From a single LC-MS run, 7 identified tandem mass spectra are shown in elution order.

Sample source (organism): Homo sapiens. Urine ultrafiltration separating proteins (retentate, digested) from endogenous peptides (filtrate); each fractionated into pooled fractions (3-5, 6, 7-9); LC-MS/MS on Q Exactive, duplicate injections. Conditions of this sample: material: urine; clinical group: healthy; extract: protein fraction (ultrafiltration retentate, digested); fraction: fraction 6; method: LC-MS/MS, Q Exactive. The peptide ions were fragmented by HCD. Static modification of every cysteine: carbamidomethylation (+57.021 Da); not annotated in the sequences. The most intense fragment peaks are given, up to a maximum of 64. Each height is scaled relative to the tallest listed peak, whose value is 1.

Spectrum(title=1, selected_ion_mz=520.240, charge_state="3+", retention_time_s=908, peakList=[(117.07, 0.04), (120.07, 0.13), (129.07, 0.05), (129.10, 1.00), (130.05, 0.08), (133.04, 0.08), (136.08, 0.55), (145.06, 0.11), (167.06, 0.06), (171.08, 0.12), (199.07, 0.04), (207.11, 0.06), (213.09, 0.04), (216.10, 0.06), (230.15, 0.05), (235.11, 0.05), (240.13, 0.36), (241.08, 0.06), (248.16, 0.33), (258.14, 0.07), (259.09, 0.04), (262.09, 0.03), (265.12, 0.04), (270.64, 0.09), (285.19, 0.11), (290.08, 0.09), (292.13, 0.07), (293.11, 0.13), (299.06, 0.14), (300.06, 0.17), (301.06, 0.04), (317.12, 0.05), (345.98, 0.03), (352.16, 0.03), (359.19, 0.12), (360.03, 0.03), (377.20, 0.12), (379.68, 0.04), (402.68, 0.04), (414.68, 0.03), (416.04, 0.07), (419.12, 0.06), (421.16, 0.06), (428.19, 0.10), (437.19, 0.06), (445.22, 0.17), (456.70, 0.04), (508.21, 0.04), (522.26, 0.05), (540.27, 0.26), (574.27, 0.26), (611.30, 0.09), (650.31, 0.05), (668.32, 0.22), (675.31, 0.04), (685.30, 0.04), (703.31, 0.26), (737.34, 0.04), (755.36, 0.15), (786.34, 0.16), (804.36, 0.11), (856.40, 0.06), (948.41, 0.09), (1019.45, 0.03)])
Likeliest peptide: KGVCEETSGAYEKT
Probability correct: 0.99
Cleavages seen: 11 of 13 | Protein match: Protein AMBP (AMBP, P02760) | Neutral mass: 1557.698 Da
Labelled peaks: 117.07 internal SG-CO, 120.07 y1, 129.07 internal GA, 133.04 imm. C(cam), 136.08 imm. Y, 145.06 internal SG, 207.11 internal AY-CO, 216.10 internal SGA, 230.15 y2-H2O, 235.11 internal AY, 240.13 internal EK-H2O, 241.08 internal EE-H2O, 248.16 y2, 258.14 internal EK, 259.09 internal EE, 262.09 internal CE-CO, 265.12 internal YE-CO, 270.64 y4^2, 285.19 b3, 290.08 internal CE, 292.13 internal GAY, 293.11 internal YE, 352.16 b6^2, 359.19 y3-H2O, 377.20 y3, 402.68 b7^2, 419.12 internal CEE, 437.19 b8-H2O^2, 445.22 b4, 522.26 y4-H2O, 540.27 y4, 574.27 b5, 611.30 y5, 650.31 y6-H2O, 668.32 y6, 675.31 a6, 685.30 b6-H2O, 703.31 b6, 737.34 y7-H2O, 755.36 y7, 786.34 b7-H2O, 804.36 b7, 856.40 y8, 948.41 b9, 1019.45 b10

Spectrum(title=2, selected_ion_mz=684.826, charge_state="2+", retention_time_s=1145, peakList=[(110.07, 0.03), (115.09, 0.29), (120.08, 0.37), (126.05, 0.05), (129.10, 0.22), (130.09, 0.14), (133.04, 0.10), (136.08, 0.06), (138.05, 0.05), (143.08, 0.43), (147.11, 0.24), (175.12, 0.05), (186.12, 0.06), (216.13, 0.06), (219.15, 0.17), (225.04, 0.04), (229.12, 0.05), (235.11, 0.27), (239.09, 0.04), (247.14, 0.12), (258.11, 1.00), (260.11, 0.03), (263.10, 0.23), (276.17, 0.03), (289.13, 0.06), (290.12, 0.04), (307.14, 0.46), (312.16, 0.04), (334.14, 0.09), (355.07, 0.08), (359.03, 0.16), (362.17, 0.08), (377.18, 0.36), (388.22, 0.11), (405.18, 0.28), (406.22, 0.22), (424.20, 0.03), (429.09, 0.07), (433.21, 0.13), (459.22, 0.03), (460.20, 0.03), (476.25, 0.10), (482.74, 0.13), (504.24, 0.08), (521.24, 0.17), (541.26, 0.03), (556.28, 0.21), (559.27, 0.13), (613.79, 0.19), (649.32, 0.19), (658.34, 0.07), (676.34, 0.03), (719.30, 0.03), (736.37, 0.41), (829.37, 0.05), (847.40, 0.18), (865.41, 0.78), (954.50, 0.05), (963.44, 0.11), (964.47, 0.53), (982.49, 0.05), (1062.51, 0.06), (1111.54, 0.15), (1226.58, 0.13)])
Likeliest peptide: AADFVESKDVCK
Probability correct: 0.99
Cleavages seen: 9 of 11 | Protein match: Albumin (ALB, P02768) | Neutral mass: 1367.637 Da
Labelled peaks: 115.09 a2, 120.08 imm. F, 129.10 y1-H2O, 130.09 y1-NH3, 133.04 imm. C(cam), 143.08 b2, 147.11 y1, 216.13 internal SK, 219.15 internal FV-CO, 229.12 internal VE, 235.11 internal DF-CO, 247.14 internal FV, 258.11 b3, 260.11 internal VC, 263.10 internal DF, 289.13 y2-H2O, 290.12 y2-NH3, 307.14 y2, 334.14 internal ADF, 362.17 internal DFV, 377.18 a4, 405.18 b4, 406.22 y3, 424.20 y7-H2O^2, 433.21 y7^2, 460.20 internal ESKD, 476.25 a5, 482.74 y8^2, 504.24 b5, 521.24 y4, 556.28 y9^2, 613.79 y10^2, 736.37 y6, 847.40 y7-H2O, 865.41 y7, 963.44 b9, 964.47 y8, 1062.51 b10, 1111.54 y9

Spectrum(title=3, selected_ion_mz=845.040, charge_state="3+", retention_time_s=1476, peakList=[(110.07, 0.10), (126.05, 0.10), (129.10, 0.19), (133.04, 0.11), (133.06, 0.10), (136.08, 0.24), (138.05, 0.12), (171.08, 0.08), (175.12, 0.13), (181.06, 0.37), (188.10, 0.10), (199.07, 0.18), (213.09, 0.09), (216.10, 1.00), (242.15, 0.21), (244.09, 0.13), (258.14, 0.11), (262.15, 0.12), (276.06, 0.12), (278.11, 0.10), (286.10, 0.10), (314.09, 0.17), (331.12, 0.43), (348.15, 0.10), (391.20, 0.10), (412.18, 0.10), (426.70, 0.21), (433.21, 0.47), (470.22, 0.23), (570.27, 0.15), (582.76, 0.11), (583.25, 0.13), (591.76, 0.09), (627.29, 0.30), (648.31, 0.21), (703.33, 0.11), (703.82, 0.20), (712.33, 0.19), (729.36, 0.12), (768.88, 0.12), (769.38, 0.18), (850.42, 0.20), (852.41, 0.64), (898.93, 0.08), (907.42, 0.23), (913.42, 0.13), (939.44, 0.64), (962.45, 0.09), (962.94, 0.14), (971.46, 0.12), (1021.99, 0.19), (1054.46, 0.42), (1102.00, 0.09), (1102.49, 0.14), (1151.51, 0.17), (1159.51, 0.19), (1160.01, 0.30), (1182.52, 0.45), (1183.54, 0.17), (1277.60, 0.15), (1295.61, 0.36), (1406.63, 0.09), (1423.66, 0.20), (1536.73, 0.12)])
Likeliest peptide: SQDCTQNYLQLQDSPQGHGNSR
Probability correct: 0.99
Cleavages seen: 18 of 21 | Protein match: Cubilin (CUBN, O60494) | Neutral mass: 2532.098 Da
Labelled peaks: 110.07 imm. H, 133.04 imm. C(cam), 136.08 imm. Y, 175.12 y1, 188.10 a2, 199.07 b2-NH3, 216.10 b2, 242.15 internal LQ, 244.09 internal QD, 262.15 y2, 276.06 internal DC, 278.11 internal NY, 314.09 b3-NH3, 331.12 b3, 391.20 internal NYL, 426.70 y8^2, 433.21 y4, 470.22 y9^2, 570.27 y5, 582.76 y11-H2O^2, 583.25 y11-NH3^2, 591.76 y11^2, 627.29 y6, 648.31 y12^2, 703.33 y13-H2O^2, 703.82 y13-NH3^2, 712.33 y13^2, 768.88 y14^2, 769.38 y14^2+i, 850.42 y15^2, 852.41 y8, 907.42 y16^2, 939.44 y9, 962.45 y17-H2O^2, 962.94 y17-NH3^2, 971.46 y17^2, 1021.99 y18^2, 1054.46 y10, 1102.00 y19^2, 1159.51 y20^2, 1160.01 y20^2+i, 1182.52 y11, 1277.60 y12-H2O, 1295.61 y12, 1406.63 y13-NH3, 1423.66 y13, 1536.73 y14

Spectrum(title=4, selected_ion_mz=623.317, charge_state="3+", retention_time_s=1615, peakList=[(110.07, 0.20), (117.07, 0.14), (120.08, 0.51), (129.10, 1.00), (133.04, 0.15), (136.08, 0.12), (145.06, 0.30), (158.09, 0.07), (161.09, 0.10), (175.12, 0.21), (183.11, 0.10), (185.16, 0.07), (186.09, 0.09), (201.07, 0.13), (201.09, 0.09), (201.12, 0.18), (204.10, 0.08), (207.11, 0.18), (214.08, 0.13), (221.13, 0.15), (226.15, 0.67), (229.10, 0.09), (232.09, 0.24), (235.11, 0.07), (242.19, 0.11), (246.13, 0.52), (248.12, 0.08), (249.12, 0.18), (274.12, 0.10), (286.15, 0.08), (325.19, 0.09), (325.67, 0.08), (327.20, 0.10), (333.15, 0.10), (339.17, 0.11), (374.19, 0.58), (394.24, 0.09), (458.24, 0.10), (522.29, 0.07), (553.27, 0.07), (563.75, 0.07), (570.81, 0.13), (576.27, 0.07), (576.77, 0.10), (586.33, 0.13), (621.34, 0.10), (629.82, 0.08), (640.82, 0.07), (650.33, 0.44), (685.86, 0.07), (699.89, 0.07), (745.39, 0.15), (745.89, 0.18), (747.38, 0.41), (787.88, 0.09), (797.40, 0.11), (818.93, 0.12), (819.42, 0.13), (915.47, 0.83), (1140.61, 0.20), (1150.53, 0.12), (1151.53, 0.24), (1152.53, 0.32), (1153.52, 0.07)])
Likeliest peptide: SGSFTFTPKPAPPSYQR
Probability correct: 0.99
Cleavages seen: 11 of 16 | Protein match: Sushi domain-containing protein 2 (SUSD2, Q9UGT4) | Neutral mass: 1866.929 Da
Labelled peaks: 117.07 a2, 120.08 imm. F, 136.08 imm. Y, 145.06 b2, 158.09 y1-NH3, 175.12 y1, 204.10 a3, 207.11 internal SF-CO, 214.08 b3-H2O, 221.13 internal FT-CO, 226.15 internal PK, 232.09 b3, 235.11 internal SF, 249.12 internal FT, 286.15 y2-NH3, 325.67 y5^2, 327.20 internal TPK, 374.19 y6^2, 394.24 internal PKPA, 458.24 y8^2, 522.29 y9^2, 553.27 y4, 570.81 y10^2, 621.34 y11^2, 650.33 y5, 685.86 y12-H2O^2, 745.39 y13^2, 745.89 y13^2+i, 747.38 y6, 818.93 y14^2, 819.42 y14^2+i, 915.47 y8, 1140.61 y10

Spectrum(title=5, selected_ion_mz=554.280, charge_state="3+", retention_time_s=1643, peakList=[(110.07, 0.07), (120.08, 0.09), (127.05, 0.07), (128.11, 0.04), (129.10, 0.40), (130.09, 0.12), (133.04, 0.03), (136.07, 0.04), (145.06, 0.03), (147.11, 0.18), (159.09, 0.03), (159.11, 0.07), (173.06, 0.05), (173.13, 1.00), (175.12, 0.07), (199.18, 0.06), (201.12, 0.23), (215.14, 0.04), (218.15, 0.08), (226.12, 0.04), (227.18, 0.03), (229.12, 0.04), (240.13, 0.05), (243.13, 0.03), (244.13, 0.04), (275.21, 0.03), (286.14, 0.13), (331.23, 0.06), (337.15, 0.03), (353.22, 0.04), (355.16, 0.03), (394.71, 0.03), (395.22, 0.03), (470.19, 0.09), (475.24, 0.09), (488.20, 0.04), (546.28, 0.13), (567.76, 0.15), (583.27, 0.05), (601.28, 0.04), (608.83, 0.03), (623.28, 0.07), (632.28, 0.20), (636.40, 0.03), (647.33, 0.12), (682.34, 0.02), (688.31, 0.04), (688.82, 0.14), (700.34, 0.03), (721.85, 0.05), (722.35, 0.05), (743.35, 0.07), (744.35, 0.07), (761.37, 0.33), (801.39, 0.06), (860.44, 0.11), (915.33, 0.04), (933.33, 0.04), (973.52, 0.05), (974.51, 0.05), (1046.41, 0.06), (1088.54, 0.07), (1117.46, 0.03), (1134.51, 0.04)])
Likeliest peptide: TVEDKDLVNTANWR
Probability correct: 0.99
Cleavages seen: 10 of 13 | Protein match: Desmocollin-2 (DSC2, Q02487) | Neutral mass: 1659.818 Da
Labelled peaks: 159.09 imm. W, 173.13 a2, 175.12 y1, 201.12 b2, 229.12 internal VE, 244.13 internal DK, 475.24 y3, 488.20 internal EDKD, 546.28 y4, 608.83 y10^2, 647.33 y5, 688.31 b6, 721.85 y12-H2O^2, 722.35 y12-NH3^2, 743.35 y6-H2O, 761.37 y6, 801.39 b7, 860.44 y7, 973.52 y8, 1088.54 y9

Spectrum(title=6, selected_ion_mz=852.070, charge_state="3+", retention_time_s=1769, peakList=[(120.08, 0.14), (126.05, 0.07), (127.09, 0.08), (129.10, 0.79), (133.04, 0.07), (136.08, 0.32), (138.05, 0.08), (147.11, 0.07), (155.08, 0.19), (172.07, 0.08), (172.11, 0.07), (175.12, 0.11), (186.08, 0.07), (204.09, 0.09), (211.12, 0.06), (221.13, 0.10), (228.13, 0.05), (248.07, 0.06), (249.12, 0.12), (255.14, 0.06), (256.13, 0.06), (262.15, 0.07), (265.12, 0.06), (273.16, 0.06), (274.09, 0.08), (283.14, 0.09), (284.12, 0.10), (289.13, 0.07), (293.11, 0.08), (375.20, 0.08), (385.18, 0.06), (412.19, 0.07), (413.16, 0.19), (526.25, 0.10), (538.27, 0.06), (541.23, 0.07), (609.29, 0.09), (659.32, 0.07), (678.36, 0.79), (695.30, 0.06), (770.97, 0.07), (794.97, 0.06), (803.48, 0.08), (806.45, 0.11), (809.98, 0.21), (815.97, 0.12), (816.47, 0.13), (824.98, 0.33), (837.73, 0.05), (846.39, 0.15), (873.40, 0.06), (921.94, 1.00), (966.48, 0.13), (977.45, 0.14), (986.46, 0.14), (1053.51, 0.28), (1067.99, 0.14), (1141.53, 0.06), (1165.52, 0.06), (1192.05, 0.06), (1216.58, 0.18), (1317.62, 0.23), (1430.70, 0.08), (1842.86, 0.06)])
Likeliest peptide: (+43.01)-KTFYEPGEEITYSCKPGYVSR
Probability correct: 0.99
Cleavages seen: 15 of 20 | Protein match: Beta-2-glycoprotein 1 (APOH, P02749) | Neutral mass: 2553.188 Da
Labelled peaks: 120.08 imm. F, 127.09 internal PG-CO, 133.04 imm. C(cam), 136.08 imm. Y, 155.08 internal PG, 172.11 b1, 175.12 y1, 221.13 internal TF-CO, 248.07 internal SC, 249.12 internal TF, 255.14 b2-H2O, 256.13 b2-NH3, 262.15 y2, 265.12 internal TY, 273.16 b2, 283.14 b4-H2O^2, 284.12 internal EPG, 289.13 internal CK, 293.11 internal YE, 412.19 internal TFY, 413.16 internal EPGE, 526.25 internal PGEEI, 541.23 internal TFYE, 659.32 y11^2, 678.36 y6, 695.30 b5-NH3, 806.45 y7, 846.39 precursor-NH3^3, 873.40 y15^2, 921.94 y16^2, 966.48 y8, 986.46 y17^2, 1053.51 y9, 1067.99 y18^2, 1141.53 y19^2, 1192.05 y20^2, 1216.58 y10, 1317.62 y11, 1430.70 y12, 1842.86 y16

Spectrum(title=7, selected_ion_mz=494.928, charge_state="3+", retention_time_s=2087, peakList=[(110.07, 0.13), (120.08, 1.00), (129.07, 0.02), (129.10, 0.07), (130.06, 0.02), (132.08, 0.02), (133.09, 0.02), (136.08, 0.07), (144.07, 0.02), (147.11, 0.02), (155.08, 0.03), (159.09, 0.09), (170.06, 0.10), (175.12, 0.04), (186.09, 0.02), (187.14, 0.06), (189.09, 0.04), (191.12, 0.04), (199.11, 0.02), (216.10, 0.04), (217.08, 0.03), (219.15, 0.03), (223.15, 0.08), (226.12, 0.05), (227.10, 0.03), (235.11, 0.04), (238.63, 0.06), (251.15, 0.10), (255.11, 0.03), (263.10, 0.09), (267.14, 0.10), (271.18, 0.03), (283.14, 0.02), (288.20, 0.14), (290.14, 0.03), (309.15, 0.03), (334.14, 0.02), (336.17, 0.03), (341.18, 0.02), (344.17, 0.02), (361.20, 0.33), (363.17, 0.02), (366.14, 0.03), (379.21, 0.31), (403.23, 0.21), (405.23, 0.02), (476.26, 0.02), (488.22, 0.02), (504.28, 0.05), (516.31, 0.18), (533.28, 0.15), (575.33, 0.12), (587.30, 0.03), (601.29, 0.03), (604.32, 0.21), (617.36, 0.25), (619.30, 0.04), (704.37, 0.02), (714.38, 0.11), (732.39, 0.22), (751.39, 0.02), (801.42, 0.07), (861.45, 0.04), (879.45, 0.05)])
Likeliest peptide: HIQPGAFDTLDRL
Probability correct: 0.99
Cleavages seen: 10 of 12 | Protein match: Vasorin (VASN, Q6EMK4) | Neutral mass: 1481.762 Da
Labelled peaks: 110.07 imm. H, 120.08 imm. F, 129.07 internal GA, 155.08 internal PG, 223.15 a2, 226.12 internal QP, 235.11 internal FD-CO, 238.63 b4^2, 251.15 b2, 263.10 internal FD, 267.14 b5^2, 271.18 y2-NH3, 283.14 internal QPG, 288.20 y2, 334.14 internal AFD, 361.20 b3-H2O, 379.21 b3, 403.23 y3, 476.26 b4, 488.22 internal PGAFD, 516.31 y4, 533.28 b5, 587.30 b6-NH3, 604.32 b6, 617.36 y5, 714.38 y6-H2O, 732.39 y6, 751.39 b7, 861.45 y7-H2O, 879.45 y7